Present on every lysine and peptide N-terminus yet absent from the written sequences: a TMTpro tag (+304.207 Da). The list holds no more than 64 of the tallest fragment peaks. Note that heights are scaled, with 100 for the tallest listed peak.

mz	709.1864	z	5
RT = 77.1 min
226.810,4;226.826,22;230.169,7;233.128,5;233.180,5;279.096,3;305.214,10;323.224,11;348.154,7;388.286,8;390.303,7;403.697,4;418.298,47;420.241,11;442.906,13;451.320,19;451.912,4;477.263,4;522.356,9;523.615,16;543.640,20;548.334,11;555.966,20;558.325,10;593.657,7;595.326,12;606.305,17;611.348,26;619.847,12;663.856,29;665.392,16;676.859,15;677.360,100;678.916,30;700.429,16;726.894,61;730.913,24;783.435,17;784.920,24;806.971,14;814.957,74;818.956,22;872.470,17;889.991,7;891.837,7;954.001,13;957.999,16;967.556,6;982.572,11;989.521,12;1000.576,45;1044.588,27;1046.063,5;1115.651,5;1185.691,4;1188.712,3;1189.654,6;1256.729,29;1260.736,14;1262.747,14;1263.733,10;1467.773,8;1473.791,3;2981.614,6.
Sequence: NGEAEKDVIAYDPAMTLHELEKR, 90%
Mods: only the fixed ones
Formula: C137[13C]21H256N34[15N]6O48S
Calculated mass: 3540.9068 Da
Share of listed intensity explained: 19%
Species: Bdellovibrio bacteriovorus
Neutral mass: 3540.896 Da
Residues the ladder does not order: N1-V8, P13-A14, T16-L17, H18-R23
Fragment ions: 1115.65 is y6; 558.33 is y6(2+); 665.39 is y8(2+); 730.91 is y9(2+); 814.96 is y11(2+); 543.64 is y11(3+); 872.47 is y12(2+); 954.00 is y13(2+); 989.52 is y14(2+); 1046.06 is y15(2+); 305.21 is intact tag

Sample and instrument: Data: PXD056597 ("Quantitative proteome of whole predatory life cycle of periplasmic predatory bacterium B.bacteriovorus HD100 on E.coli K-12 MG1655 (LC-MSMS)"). The specimen is from Bdellovibrio bacteriovorus HD100. Conditions of this sample: strain: HD100 and K-12 MG1655; material: cell pellet; genotype: wild type; medium: Ca/HEPES buffer. Proteins were digested with trypsin. The measurements were made on Orbitrap Fusion Lumos.